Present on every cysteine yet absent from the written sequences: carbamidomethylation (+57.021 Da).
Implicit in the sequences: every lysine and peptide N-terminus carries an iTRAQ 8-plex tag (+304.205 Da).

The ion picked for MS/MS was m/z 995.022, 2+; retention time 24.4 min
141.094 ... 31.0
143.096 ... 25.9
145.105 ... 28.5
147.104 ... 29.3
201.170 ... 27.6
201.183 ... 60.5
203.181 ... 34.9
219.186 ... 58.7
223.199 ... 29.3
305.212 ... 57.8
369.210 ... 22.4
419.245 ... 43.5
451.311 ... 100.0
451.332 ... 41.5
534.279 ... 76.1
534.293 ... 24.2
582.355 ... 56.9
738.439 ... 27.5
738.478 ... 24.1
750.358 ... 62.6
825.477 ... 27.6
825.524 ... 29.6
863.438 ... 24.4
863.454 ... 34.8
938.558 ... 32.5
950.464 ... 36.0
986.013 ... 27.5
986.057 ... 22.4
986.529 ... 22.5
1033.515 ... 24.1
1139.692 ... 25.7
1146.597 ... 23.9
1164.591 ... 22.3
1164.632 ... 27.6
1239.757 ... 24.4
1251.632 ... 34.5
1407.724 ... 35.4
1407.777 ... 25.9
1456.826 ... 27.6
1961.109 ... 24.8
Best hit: NDSELSTLSGVMK, 99%
Mods: only the fixed ones
Elemental formula: C70[13C]14H145N21[15N]2O29S
Monoisotopic mass: 1988.0710 Da
Order not fixed by the main ion series: S3-E4, G10-V11
Peak identities: 451.311 (y1), 582.355 (y2), 738.439 (y4), 825.477 (y5), 938.558 (y6), 419.245 (b1), 534.279 (b2), 750.358 (b4), 863.438 (b5), 950.464 (b6), 1164.591 (b8), 1251.632 (b9), 1407.724 (b11), 1033.515 (b7-H2O), 1146.597 (b8-H2O), 986.013 (precursor-H2O++), 986.529 (precursor-NH3++), 305.212 (whole tag)

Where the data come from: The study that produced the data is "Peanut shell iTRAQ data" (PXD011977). Origin (species): Arachis hypogaea. Sample conditions: run type: fraction series; material: shell; extract: high-pH reversed-phase peptide fraction; itraq channels: mixed treatment conditions. enzyme=trypsin. Spectra were acquired on TripleTOF 5600.